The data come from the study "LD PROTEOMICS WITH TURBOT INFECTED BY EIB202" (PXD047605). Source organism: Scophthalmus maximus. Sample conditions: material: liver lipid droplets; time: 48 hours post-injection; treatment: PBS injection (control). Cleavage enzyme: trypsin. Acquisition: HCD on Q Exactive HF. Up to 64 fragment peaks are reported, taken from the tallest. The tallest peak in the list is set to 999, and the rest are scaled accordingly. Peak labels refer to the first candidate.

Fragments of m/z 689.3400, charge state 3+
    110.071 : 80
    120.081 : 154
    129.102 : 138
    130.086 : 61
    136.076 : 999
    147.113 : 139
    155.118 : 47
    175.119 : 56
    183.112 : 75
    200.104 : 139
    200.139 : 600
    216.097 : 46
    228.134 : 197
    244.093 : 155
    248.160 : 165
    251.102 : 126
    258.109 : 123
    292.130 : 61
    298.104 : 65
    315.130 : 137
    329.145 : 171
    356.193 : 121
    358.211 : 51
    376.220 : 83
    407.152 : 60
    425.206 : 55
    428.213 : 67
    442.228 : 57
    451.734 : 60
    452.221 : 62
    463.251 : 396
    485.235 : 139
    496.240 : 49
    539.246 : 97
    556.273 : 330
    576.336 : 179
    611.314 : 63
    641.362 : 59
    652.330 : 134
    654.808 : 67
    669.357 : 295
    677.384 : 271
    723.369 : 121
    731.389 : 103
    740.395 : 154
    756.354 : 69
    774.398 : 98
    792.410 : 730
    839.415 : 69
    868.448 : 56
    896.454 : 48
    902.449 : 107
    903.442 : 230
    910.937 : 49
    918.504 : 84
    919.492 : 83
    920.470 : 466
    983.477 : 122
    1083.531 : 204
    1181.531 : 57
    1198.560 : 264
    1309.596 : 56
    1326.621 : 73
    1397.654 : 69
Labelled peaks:
ion	m/z
y1	147.11
y2	248.16
y3	376.22
y4	463.25
y5	576.34
y6	677.38
y7	792.41
y8	920.47
y9	1083.53
y10	1198.56
y11	1326.62
y12	1397.65
b2	228.13
b3	356.19
b4	485.24
b5	556.27
b6	669.36
b7	740.40
b8	868.45
b9	983.48
y1-H2O	129.10
y1-NH3	130.09
y3-H2O	358.21
y7-H2O	774.40
y8-NH3	903.44
y8-H2O^2	451.73
y8-NH3^2	452.22
y10-NH3	1181.53
y11-NH3	1309.60
y11-H2O^2	654.81
y16-H2O^2	910.94
b5-NH3	539.25
b6-NH3	652.33
b7-NH3	723.37
a2	200.14
a6	641.36
AQ internal	200.10
SQ internal	216.10
QD internal	244.09
QE internal	258.11
YQ internal	292.13
AQD internal	315.13
QEA internal	329.15
LAQD internal	428.21
IQEA internal	442.23
Imm-Y	136.08
Proposed peptide: NIQEALAQDYQDTLSQTK
Match confidence: 99%
Modified residues: none
Chemical formula: C87H140N24O34
Monoisotopic mass: 2064.9964 Da
Error: +0.9 ppm
Bonds covered: 16 of 17
Measured neutral mass: 2064.998 Da